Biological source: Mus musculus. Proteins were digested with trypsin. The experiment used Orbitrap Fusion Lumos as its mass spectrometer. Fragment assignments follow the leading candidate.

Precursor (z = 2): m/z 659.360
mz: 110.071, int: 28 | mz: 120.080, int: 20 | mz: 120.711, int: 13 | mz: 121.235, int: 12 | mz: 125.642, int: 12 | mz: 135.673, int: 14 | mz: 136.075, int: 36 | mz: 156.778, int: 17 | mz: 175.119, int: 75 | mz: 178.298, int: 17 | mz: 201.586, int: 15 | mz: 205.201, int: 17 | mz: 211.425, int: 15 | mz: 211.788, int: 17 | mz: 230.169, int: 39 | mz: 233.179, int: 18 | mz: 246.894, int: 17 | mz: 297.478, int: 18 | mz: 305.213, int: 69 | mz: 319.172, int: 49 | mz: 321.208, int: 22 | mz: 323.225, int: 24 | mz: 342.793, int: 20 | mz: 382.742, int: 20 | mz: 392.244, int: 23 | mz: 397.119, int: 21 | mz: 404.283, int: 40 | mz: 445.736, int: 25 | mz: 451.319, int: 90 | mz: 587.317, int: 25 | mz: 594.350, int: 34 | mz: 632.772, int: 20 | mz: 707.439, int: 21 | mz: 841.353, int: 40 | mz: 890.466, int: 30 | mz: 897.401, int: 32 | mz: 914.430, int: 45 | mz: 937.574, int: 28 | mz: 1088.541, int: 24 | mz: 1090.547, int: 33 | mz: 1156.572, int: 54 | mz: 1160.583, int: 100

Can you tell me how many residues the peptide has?
Peptide length = 8 residues.

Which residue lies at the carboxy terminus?
Arginine, R.

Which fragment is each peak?
- 136.075: imm(Y)
- 175.119: y1
- 305.213: cleaved tag
- 319.172: y3
- 404.283: b1
- 594.350: b2
- 707.439: b3
- 897.401: y7-17
- 914.430: y7

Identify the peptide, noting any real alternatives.
[TMTpro]-VW[Trp->Kynurenin]LYEGSR, probability 90%